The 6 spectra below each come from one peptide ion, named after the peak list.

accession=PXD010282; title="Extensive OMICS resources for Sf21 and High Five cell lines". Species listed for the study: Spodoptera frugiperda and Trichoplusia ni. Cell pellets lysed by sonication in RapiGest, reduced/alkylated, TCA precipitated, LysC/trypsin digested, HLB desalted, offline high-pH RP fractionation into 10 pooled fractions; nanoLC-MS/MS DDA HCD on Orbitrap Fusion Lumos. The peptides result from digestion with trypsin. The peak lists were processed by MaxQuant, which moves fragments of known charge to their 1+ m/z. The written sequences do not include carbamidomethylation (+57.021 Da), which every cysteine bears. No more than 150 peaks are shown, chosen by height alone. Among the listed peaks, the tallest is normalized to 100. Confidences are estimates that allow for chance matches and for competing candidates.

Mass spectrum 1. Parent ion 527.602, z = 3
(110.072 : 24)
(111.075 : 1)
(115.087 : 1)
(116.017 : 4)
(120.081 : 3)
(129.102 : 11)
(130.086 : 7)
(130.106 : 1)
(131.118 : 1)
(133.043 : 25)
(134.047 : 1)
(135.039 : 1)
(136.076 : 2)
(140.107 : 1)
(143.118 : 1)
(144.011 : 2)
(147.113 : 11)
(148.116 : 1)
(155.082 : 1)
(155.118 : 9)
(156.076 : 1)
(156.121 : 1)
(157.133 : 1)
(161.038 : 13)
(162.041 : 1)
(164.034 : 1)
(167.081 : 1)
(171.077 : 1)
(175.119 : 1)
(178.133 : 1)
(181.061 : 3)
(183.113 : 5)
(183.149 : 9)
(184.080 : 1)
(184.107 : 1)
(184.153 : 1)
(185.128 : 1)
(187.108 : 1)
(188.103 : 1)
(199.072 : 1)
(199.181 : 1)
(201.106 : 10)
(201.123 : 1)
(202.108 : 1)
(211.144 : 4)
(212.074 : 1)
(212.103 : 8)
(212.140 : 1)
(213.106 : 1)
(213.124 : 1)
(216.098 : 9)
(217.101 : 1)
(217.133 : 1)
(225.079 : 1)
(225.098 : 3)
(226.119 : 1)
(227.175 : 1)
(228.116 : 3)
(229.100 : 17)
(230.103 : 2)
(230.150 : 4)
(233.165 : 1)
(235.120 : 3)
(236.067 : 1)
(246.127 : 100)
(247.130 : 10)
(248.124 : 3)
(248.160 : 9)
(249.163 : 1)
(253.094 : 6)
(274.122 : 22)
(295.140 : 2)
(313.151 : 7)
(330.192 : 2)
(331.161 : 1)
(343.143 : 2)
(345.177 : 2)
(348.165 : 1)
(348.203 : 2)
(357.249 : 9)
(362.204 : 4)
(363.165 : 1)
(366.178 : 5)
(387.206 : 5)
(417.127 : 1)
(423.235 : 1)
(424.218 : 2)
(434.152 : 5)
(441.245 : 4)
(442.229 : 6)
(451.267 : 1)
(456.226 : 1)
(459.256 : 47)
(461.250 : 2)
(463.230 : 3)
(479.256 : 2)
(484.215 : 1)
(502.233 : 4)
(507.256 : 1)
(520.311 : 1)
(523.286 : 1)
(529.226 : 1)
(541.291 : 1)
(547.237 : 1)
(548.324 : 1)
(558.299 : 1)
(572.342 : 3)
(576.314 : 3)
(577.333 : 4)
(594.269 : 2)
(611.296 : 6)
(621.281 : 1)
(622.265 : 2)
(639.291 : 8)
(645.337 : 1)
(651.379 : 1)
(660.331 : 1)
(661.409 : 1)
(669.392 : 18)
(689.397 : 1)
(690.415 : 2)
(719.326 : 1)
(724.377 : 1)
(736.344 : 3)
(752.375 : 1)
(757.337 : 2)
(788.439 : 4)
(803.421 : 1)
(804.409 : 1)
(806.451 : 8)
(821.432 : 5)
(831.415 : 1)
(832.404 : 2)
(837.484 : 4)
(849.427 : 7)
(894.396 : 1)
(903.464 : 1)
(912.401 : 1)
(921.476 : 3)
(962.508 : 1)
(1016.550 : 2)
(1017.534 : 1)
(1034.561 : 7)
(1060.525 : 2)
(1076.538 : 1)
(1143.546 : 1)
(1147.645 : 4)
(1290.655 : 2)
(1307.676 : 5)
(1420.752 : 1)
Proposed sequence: CICLLDHPIPNTK 0.99
Modified residues: only the fixed ones | Calculated mass: 1579.7851 Da | Explained intensity: 70% | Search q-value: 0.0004
Assigned peaks: 147.113 (y1), 248.160 (y2), 362.204 (y3), 459.256 (y4), 572.342 (y5), 669.392 (y6), 806.451 (y7), 921.476 (y8), 1034.561 (y9), 1147.645 (y10), 1307.676 (y11), 1420.752 (y12), 274.122 (b2), 434.152 (b3), 547.237 (b4), 912.401 (b7), 129.102 (y1-H2O), 130.086 (y1-NH3), 230.150 (y2-H2O), 345.177 (y3-NH3), 441.245 (y4-H2O), 442.229 (y4-NH3), 651.379 (y6-H2O), 788.439 (y7-H2O), 903.464 (y8-H2O), 1016.550 (y9-H2O), 1017.534 (y9-NH3), 1290.655 (y11-NH3), 645.337 (y11-H2O++), 529.226 (b4-H2O), 757.337 (b6-H2O), 894.396 (b7-H2O), 133.043 (a1), 246.127 (a2), 183.149 (PI-CO internal), 184.107 (PN-CO internal), 188.103 (NT-CO internal), 199.181 (LL-CO internal), 211.144 (PI internal), 212.103 (PN internal), 216.098 (NT internal), 225.098 (DH-CO internal), 227.175 (LL internal), 235.120 (HP internal), 253.094 (DH internal), 295.140 (PNT-H2O internal), 313.151 (PNT internal), 348.203 (HPI internal), 366.178 (LDH internal), 387.206 (ICL internal), 463.230 (LDHP internal), 502.233 (CLLD internal), 523.286 (PIPNT internal), 110.072 (imm. H), 111.075 (imm. H M+1), 130.106 (y1-H2O M+1), 134.047 (a1 M+1), 148.116 (y1 M+1), 184.153 (PI-CO internal M+1), 213.106 (PN internal M+1), 217.101 (NT internal M+1), 247.130 (a2 M+1), 249.163 (y2 M+1)

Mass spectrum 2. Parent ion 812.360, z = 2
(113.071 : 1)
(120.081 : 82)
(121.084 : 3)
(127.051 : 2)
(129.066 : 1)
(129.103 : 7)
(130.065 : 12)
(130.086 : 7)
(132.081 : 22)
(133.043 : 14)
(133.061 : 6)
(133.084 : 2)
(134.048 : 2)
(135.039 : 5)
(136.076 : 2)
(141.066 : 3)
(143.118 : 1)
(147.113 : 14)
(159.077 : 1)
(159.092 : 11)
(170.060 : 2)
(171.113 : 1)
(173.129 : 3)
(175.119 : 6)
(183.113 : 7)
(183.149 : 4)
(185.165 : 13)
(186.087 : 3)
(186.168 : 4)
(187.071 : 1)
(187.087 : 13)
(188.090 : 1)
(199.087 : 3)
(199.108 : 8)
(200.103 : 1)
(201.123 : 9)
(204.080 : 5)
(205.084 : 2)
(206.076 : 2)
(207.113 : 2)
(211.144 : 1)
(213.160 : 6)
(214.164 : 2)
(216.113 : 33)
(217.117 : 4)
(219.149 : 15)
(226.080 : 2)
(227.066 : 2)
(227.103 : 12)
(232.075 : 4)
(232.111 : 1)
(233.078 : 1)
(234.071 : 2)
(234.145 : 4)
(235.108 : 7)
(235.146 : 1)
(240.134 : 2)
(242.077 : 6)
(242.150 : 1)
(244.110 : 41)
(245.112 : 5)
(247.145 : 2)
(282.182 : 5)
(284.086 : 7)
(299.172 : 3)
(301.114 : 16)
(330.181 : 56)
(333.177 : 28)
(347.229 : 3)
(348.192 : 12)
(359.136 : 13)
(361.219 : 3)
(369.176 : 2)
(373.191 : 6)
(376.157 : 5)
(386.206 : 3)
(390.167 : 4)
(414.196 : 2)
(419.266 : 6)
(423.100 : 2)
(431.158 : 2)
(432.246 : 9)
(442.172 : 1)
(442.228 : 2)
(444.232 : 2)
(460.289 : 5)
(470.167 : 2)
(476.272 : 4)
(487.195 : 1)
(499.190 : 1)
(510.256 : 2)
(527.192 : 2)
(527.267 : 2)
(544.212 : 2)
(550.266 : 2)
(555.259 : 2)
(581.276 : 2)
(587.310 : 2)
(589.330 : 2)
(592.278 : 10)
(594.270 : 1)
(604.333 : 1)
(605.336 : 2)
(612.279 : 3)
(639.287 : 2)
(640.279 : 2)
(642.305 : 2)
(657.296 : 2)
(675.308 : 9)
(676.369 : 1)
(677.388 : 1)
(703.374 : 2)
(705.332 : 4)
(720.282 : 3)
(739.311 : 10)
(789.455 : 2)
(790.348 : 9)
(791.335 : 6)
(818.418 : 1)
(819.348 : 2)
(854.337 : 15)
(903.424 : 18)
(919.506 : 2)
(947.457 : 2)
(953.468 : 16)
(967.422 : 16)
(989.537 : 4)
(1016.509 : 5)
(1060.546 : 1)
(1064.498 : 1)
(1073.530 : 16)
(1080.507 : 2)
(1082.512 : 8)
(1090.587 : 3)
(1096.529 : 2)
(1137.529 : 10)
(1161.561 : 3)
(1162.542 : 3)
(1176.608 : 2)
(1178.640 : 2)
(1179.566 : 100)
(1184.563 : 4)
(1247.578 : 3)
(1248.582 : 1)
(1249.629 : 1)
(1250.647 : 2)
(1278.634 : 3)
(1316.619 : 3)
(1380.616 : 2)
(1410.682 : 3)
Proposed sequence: GWDQGLLDM(+15.99)CVGEK 0.99
Modified residues: oxidation on M9 | Calculated mass: 1622.7069 Da | Explained intensity: 34% | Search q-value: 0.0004
Assigned peaks: 147.113 (y1), 333.177 (y3), 432.246 (y4), 592.278 (y5), 739.311 (y6), 854.337 (y7), 967.422 (y8), 1080.507 (y9), 1137.529 (y10), 1380.616 (y12), 244.110 (b2), 359.136 (b3), 487.195 (b4), 544.212 (b5), 657.296 (b6), 129.103 (y1-H2O), 130.086 (y1-NH3), 903.424 (y8-CH4SO), 1016.509 (y9-CH4SO), 1073.530 (y10-CH4SO), 1247.578 (y11-H2O), 1316.619 (y12-CH4SO), 470.167 (b4-NH3), 527.192 (b5-NH3), 639.287 (b6-H2O), 640.279 (b6-NH3), 216.113 (a2), 299.172 (QGL internal), 301.114 (DQG internal), 414.196 (DQGL internal), 423.100 (DM(+15.99)C internal), 133.043 (imm. C(cam)), 159.092 (imm. W), 134.048 (imm. C(cam) M+1), 217.117 (a2 M+1), 245.112 (b2 M+1), 1248.582 (y11-H2O M+1)

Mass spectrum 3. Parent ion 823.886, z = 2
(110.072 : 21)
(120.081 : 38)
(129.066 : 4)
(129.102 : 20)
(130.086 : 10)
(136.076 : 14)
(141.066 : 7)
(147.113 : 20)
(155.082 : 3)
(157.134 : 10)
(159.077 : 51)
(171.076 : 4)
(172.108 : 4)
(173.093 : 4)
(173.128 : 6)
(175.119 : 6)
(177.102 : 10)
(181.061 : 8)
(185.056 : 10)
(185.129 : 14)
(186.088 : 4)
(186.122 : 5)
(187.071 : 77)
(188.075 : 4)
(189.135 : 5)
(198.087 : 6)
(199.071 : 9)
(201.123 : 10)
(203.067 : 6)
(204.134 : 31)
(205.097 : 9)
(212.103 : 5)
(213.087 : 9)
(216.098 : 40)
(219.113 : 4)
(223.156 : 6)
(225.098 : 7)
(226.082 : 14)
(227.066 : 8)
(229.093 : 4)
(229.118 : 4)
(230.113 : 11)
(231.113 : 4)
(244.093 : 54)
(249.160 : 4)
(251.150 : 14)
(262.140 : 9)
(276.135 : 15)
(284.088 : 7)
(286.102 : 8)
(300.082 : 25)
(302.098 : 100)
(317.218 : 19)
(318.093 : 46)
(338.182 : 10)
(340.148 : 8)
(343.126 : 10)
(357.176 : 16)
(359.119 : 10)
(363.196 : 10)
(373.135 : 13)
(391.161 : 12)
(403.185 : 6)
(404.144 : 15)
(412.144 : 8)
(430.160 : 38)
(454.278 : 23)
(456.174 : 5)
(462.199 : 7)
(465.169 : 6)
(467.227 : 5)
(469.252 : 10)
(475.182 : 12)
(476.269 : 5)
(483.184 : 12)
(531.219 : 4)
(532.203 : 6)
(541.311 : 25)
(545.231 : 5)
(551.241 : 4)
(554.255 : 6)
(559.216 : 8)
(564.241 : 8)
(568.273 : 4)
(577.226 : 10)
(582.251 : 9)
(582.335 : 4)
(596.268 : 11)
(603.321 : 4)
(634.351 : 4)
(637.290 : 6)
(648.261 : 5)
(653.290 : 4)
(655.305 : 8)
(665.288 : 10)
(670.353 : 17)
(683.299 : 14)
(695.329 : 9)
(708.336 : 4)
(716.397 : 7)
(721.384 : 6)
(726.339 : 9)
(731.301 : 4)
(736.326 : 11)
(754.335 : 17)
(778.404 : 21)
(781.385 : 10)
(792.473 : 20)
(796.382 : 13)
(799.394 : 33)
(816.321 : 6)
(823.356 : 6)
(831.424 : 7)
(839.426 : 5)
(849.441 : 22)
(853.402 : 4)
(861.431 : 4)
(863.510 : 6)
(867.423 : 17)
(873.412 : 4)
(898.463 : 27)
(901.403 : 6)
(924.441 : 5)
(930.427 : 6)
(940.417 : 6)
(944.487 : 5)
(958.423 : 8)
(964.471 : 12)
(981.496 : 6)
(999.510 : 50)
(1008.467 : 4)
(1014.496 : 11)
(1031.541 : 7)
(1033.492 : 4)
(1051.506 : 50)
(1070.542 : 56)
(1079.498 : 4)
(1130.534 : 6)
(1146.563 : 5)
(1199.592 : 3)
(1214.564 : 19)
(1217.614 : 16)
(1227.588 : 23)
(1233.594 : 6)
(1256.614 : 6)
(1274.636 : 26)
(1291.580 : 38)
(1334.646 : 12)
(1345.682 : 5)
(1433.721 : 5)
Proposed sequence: DADAGFATVEESHIGK 0.99
Modified residues: none | Calculated mass: 1645.7584 Da | Explained intensity: 50% | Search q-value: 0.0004
Assigned peaks: 147.113 (y1), 204.134 (y2), 317.218 (y3), 454.278 (y4), 541.311 (y5), 670.353 (y6), 799.394 (y7), 898.463 (y8), 999.510 (y9), 1070.542 (y10), 1217.614 (y11), 1274.636 (y12), 1345.682 (y13), 187.071 (b2), 302.098 (b3), 373.135 (b4), 430.160 (b5), 577.226 (b6), 648.261 (b7), 129.102 (y1-H2O), 130.086 (y1-NH3), 186.122 (y2-H2O), 781.385 (y7-H2O), 981.496 (y9-H2O), 284.088 (b3-H2O), 412.144 (b5-H2O), 559.216 (b6-H2O), 731.301 (b8-H2O), 159.077 (a2), 129.066 (AG internal), 155.082 (AT-H2O internal), 173.093 (AT internal), 173.128 (TV-CO internal), 177.102 (GF-CO internal), 201.123 (TV internal), 205.097 (GF internal), 219.113 (FA internal), 223.156 (HI-CO internal), 225.098 (SH internal), 229.118 (VE internal), 244.093 (DAG internal), 251.150 (HI internal), 276.135 (AGF internal), 338.182 (SHI internal), 391.161 (DAGF internal), 467.227 (ESHI internal), 483.184 (EESH internal), 110.072 (imm. H), 120.081 (imm. F), 188.075 (b2 M+1)

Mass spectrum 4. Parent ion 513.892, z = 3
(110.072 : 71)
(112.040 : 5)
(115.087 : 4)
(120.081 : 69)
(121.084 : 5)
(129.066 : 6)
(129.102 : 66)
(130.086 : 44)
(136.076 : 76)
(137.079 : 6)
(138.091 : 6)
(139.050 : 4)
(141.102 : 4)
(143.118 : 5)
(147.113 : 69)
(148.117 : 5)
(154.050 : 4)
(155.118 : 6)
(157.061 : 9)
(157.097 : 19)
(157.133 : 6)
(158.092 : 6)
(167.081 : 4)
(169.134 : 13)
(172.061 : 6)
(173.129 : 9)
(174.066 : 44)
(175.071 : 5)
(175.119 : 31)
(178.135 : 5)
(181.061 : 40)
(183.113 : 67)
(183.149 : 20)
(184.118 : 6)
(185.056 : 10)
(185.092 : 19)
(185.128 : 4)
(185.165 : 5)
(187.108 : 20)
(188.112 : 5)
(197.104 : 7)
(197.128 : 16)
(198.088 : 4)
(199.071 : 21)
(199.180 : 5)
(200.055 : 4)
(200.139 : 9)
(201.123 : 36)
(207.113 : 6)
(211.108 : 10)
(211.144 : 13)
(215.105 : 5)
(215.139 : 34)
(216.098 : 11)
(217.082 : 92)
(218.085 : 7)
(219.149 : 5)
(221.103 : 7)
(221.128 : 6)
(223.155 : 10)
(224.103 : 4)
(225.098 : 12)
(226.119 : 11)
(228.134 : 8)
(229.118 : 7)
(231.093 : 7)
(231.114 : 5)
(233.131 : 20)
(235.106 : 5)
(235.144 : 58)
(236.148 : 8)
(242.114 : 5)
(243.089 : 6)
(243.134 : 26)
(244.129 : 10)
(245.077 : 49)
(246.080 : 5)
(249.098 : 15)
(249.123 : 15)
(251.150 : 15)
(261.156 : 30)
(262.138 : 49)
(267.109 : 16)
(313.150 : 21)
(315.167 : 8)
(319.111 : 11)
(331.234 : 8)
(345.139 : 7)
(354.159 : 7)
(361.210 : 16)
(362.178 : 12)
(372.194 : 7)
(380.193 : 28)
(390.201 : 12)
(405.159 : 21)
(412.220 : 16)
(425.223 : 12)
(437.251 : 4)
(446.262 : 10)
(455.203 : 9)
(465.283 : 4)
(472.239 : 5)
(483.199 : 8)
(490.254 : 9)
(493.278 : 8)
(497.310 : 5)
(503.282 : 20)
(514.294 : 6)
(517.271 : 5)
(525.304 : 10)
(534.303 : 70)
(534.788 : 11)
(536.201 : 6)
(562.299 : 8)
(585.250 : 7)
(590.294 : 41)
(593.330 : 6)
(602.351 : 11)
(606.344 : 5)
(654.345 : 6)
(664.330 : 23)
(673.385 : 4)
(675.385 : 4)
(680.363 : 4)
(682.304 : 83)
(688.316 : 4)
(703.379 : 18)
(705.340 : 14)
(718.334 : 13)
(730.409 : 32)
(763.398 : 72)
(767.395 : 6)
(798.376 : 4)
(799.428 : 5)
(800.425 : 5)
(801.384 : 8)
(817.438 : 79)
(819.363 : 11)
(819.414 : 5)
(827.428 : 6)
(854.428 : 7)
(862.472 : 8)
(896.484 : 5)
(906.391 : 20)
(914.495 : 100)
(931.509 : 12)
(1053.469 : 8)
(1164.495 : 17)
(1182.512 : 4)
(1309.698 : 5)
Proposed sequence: DEIEFSHPCFMK 0.99
Modified residues: only the fixed ones | Calculated mass: 1538.6534 Da | Explained intensity: 27% | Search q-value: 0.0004
Assigned peaks: 147.113 (y1), 425.223 (y3), 585.250 (y4), 682.304 (y5), 819.363 (y6), 906.391 (y7), 1053.469 (y8), 1182.512 (y9), 245.077 (b2), 129.102 (y1-H2O), 130.086 (y1-NH3), 1164.495 (y9-H2O), 217.082 (a2), 372.194 (IEF-H2O internal), 390.201 (IEF internal), 405.159 (PCF internal), 536.201 (PCFM internal), 110.072 (imm. H), 120.081 (imm. F), 121.084 (imm. F M+1), 148.117 (y1 M+1), 218.085 (a2 M+1), 246.080 (b2 M+1)

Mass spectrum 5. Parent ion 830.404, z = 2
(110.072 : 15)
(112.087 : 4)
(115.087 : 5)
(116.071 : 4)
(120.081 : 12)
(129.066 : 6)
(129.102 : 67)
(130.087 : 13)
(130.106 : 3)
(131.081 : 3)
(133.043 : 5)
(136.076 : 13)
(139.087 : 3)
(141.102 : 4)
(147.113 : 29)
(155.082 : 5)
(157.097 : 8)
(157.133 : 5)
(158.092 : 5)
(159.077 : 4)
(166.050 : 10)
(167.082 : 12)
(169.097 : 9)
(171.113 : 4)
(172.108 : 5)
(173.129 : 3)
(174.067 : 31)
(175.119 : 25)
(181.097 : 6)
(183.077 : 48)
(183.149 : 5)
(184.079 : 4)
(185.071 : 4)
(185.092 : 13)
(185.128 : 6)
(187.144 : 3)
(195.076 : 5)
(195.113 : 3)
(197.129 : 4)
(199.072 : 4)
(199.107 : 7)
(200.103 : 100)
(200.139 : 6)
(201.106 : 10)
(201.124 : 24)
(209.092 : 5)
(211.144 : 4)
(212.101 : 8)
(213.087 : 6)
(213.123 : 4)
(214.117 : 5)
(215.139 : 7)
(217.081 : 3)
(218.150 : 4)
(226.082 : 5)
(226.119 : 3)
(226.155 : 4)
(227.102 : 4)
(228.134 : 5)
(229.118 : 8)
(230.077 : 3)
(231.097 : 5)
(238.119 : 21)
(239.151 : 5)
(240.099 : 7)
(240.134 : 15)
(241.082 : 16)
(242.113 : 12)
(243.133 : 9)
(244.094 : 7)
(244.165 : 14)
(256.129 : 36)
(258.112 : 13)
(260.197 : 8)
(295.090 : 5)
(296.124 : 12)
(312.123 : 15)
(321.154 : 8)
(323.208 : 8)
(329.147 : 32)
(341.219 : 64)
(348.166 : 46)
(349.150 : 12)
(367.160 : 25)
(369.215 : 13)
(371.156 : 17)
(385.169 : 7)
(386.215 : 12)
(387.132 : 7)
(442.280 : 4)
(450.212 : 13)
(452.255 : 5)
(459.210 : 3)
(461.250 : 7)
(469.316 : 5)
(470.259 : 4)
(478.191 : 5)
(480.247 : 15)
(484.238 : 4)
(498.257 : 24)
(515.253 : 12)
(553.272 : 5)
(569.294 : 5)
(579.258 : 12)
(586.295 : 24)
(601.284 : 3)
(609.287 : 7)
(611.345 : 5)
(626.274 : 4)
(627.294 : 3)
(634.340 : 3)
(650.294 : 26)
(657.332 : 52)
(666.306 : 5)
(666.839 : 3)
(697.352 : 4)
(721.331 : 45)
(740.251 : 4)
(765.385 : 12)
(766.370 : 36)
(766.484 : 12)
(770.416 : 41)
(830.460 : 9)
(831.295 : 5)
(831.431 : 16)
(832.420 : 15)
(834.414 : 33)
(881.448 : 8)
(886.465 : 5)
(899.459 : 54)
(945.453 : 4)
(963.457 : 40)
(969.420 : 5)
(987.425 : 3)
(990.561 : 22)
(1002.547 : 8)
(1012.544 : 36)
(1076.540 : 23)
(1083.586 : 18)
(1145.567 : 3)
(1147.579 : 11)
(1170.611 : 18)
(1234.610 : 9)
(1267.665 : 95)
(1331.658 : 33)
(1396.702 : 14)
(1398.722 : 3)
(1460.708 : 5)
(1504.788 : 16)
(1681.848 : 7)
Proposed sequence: AQEPSALEIAAEQM(+15.99)R 0.99
Modified residues: oxidation on M14 | Calculated mass: 1658.7934 Da | Explained intensity: 47% | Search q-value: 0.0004
Assigned peaks: 175.119 (y1), 450.212 (y3), 579.258 (y4), 650.294 (y5), 721.331 (y6), 834.414 (y7), 963.457 (y8), 1076.540 (y9), 1147.579 (y10), 1234.610 (y11), 1331.658 (y12), 1460.708 (y13), 200.103 (b2), 329.147 (b3), 697.352 (b7), 158.092 (y1-NH3), 386.215 (y3-CH4SO), 586.295 (y5-CH4SO), 770.416 (y7-CH4SO), 899.459 (y8-CH4SO), 945.453 (y8-H2O), 1012.544 (y9-CH4SO), 1083.586 (y10-CH4SO), 1170.611 (y11-CH4SO), 1267.665 (y12-CH4SO), 657.332 (y12-H2O++), 1396.702 (y13-CH4SO), 183.077 (b2-NH3), 172.108 (a2), 238.119 (PSA-H2O internal), 256.129 (PSA internal), 369.215 (PSAL internal), 498.257 (PSALE internal), 112.087 (imm. R-NH3), 184.079 (b2-NH3 M+1), 201.106 (b2 M+1)

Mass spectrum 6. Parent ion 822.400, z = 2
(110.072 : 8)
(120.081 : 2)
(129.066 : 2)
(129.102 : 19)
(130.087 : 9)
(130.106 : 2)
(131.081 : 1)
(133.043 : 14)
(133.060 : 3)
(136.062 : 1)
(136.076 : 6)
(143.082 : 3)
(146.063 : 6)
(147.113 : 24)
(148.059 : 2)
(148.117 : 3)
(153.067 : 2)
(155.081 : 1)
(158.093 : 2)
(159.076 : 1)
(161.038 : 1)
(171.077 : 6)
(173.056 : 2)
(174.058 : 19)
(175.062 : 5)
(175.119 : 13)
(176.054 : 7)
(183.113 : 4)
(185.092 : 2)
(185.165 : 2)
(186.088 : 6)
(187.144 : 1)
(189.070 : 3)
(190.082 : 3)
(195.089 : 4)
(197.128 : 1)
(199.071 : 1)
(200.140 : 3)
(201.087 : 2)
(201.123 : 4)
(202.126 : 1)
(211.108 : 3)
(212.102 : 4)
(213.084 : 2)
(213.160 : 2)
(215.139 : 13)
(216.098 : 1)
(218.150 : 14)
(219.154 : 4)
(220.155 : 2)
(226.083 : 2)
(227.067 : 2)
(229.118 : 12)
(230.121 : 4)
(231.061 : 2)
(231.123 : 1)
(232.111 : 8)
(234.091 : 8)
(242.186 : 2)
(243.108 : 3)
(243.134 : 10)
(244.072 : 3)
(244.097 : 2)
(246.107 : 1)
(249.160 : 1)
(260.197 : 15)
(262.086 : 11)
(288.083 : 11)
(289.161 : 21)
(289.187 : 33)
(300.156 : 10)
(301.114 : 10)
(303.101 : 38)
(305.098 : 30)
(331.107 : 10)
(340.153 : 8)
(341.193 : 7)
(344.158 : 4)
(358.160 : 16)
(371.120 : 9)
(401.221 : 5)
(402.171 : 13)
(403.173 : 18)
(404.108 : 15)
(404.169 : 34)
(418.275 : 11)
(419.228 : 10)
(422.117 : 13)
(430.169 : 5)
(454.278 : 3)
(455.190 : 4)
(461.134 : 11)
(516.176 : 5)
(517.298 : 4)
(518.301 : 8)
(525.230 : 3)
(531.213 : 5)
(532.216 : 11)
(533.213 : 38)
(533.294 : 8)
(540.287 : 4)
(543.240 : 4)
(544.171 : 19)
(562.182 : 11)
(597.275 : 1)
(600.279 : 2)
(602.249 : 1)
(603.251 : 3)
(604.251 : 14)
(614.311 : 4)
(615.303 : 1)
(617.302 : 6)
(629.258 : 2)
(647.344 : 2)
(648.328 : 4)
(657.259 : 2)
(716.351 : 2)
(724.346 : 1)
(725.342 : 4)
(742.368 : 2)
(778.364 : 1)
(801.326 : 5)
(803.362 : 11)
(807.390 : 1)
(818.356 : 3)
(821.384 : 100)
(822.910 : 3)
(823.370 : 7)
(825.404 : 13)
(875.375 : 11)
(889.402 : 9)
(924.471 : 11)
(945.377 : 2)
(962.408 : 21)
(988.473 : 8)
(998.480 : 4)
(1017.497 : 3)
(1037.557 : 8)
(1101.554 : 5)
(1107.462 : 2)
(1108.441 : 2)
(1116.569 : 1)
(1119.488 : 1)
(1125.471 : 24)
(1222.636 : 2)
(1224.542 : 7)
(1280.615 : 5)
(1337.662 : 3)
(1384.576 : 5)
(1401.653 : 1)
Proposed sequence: IEDGQLVM(+15.99)QCLGHK 0.90
Modified residues: oxidation on M8 | Calculated mass: 1642.7807 Da | Explained intensity: 19% | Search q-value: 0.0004
Assigned peaks: 147.113 (y1), 341.193 (y3), 454.278 (y4), 614.311 (y5), 742.368 (y6), 889.402 (y7), 988.473 (y8), 1101.554 (y9), 1401.653 (y12), 243.134 (b2), 358.160 (b3), 543.240 (b5), 129.102 (y1-H2O), 130.087 (y1-NH3), 597.275 (y5-NH3), 725.342 (y6-NH3), 825.404 (y7-CH4SO), 924.471 (y8-CH4SO), 1037.557 (y9-CH4SO), 1222.636 (y11-CH4SO), 1337.662 (y12-CH4SO), 340.153 (b3-H2O), 525.230 (b5-H2O), 215.139 (a2), 110.072 (imm. H), 133.043 (imm. C(cam)), 130.106 (y1-H2O M+1), 148.117 (y1 M+1)